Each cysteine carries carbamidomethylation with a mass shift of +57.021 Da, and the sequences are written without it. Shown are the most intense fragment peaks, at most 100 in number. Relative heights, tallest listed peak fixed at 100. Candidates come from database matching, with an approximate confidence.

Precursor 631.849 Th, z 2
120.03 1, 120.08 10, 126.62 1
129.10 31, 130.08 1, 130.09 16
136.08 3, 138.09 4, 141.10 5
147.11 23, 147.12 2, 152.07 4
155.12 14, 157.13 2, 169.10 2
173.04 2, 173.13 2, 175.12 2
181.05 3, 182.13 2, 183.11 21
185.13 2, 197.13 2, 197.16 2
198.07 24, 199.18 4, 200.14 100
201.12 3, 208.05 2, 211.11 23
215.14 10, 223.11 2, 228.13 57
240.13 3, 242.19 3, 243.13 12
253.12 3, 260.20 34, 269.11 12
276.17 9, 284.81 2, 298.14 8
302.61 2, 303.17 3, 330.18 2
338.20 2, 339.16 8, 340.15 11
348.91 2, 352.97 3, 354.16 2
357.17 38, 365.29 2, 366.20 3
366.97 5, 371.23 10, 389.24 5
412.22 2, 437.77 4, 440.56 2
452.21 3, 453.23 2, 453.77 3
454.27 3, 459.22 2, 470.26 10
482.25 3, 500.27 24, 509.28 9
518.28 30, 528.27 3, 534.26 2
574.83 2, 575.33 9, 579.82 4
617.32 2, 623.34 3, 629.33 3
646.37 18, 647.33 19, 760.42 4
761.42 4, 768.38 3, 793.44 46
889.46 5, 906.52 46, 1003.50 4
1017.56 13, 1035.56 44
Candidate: NLELFKEELK [0.99]
PTMs: none
Elemental formula: C58H95N13O18
Calculated mass: 1261.6918 Da
Organism: Homo sapiens
Residues the ladder does not order: none
Interpreted peaks:
ion	m/z
F immonium	120.08
y1-H2O	129.10
y1-NH3	130.09
y1	147.11
a2	200.14
b2-NH3	211.11
int(LE-CO)	215.14
b2	228.13
y2-H2O	242.19
int(LE)	243.13
y2	260.20
int(FK)	276.17
b3-H2O	339.16
b3-NH3	340.15
b3	357.17
y3-H2O	371.23
y3	389.24
b4-NH3	453.23
y7++	453.77
y7++ iso1	454.27
b4	470.26
y4-H2O	500.27
y8-H2O++	509.28
y4	518.28
int(FKEE)	534.26
y9++	574.83
b5	617.32
precursor-NH3++	623.34
y5	646.37
y6	793.44
y7	906.52
b8	1003.50
y8-H2O	1017.56
y8	1035.56

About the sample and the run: Source organism: Homo sapiens. Fragmentation | HCD.